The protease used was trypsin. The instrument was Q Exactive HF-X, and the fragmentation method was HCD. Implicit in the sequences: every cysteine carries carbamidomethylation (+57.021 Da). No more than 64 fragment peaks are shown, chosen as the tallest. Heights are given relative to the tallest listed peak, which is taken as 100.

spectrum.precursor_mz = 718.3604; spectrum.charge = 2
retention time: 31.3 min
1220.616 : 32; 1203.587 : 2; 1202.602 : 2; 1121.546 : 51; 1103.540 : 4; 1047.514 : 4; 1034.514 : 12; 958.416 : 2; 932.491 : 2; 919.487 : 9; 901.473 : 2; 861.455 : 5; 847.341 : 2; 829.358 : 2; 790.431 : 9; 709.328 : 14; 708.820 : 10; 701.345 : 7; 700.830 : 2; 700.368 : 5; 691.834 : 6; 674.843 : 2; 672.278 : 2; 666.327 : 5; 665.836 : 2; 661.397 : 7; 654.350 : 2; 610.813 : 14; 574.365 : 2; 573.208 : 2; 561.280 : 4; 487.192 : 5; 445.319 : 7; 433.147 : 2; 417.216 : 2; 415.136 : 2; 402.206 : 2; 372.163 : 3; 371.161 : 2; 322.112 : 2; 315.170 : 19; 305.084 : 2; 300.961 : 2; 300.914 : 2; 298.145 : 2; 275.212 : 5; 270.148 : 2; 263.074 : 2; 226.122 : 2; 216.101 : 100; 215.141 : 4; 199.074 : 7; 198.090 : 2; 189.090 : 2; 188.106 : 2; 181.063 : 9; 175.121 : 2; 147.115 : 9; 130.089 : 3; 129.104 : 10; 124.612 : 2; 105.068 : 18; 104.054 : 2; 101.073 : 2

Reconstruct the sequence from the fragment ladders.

From precursor m/z 718.3604 and charge 2+, the neutral mass comes to 1434.706 Da.

Reading from the C-terminal end, the y series starts at water plus a proton (19.018):
y1 147.115: +128.097 = K
y2 275.212: +128.097 = K
y4 445.319: +170.107 = a gap (could be A + V, or G + L/I, in either order)
y5 574.365: +129.046 = E
y6 661.397: +87.032 = S
y8 919.487: +258.090 = tentatively E + E
y9 1034.514: +115.027 = D
y10 1121.546: +87.032 = S
y11 1220.616: +99.070 = V
From the last y ion to the intact peptide (MH+): 215.10 = a gap (could be N + T, or Q + S, in either order)

b ions, from the N-terminus, starting at a proton (1.007):
b2 216.101: +215.094 = a gap (could be N + T, or Q + S, in either order)
b3 315.170: +99.069 = V
b4 402.206: +87.036 = S

From these steps alone: {215.094}VSD{258.090}SE{170.107}KK.

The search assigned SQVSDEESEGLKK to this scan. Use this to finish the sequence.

215.094: SQ, 215.091 by calculation
258.090: EE, 258.085 by calculation
170.107: GL, 170.106 by calculation
Peptide mass: 1434.684 Da (calculated).

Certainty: 99%
Fragment assignments: imm(Q) at 101.073, y1-H2O at 129.104, y1-NH3 at 130.089, y1 at 147.115, a2 at 188.106, b2-H2O at 198.090, b2-NH3 at 199.074, b2 at 216.101, y2 at 275.212, b3-NH3 at 298.145, b3 at 315.170, b4 at 402.206, y4 at 445.319, y10++ at 561.280, y5 at 574.365, y11++ at 610.813, y6 at 661.397, y12-H2O++ at 665.836, y12-NH3++ at 666.327, y12++ at 674.843, y8-H2O at 901.473, y8 at 919.487, y9 at 1034.514, y10-H2O at 1103.540, y10 at 1121.546, y11-H2O at 1202.602, y11-NH3 at 1203.587, y11 at 1220.616